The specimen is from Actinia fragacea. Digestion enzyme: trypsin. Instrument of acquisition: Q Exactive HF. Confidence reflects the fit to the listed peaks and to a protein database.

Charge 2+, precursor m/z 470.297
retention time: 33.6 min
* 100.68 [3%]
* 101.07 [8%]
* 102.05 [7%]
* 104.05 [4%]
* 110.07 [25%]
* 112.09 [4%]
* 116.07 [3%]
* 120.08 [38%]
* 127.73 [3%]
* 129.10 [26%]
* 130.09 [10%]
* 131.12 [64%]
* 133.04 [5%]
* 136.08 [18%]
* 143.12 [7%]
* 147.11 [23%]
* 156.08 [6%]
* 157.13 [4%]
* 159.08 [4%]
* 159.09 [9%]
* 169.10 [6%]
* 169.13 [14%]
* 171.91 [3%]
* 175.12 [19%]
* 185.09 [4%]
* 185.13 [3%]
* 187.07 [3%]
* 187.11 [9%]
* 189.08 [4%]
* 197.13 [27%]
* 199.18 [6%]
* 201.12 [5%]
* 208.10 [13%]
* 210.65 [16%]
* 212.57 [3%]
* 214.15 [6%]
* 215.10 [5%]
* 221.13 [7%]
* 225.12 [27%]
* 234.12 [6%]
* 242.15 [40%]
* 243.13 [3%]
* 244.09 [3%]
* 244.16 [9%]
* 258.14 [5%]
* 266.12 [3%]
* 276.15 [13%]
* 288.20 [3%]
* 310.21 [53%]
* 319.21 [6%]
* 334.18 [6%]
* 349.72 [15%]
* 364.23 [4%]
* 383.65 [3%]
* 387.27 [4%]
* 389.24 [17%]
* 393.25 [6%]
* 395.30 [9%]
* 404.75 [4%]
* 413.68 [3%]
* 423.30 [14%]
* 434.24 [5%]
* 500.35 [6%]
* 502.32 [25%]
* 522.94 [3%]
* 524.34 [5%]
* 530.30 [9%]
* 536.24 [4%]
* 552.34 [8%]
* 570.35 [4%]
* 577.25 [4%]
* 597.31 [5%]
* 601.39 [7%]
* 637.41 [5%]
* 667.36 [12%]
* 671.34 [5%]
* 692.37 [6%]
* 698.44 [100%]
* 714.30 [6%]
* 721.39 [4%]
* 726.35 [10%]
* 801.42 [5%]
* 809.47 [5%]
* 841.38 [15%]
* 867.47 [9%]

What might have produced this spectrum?
LQPVLIEK - 0.99

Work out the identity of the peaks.
698.44 y6; 310.21 PVL internal; 242.15 b2; 225.12 b2-NH3; 129.10 y1-H2O; 502.32 y4; 147.11 y1; 389.24 y3; 349.72 y6^2+; 423.30 PVLI internal; 276.15 y2; 130.09 y1-NH3; 552.34 PVLIE internal; 101.07 immonium Q; 102.05 immonium E; 601.39 y5; 214.15 a2; 258.14 y2-H2O; 809.47 y7-NH3; 404.75 y7-H2O^2+

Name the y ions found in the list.
y1, y2, y3, y4, y5 and y6.

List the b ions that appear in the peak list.
b2.

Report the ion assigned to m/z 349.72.
Peak m/z 349.72 -> y6^2+: the last 6 residues (PVLIEK), charge 2+.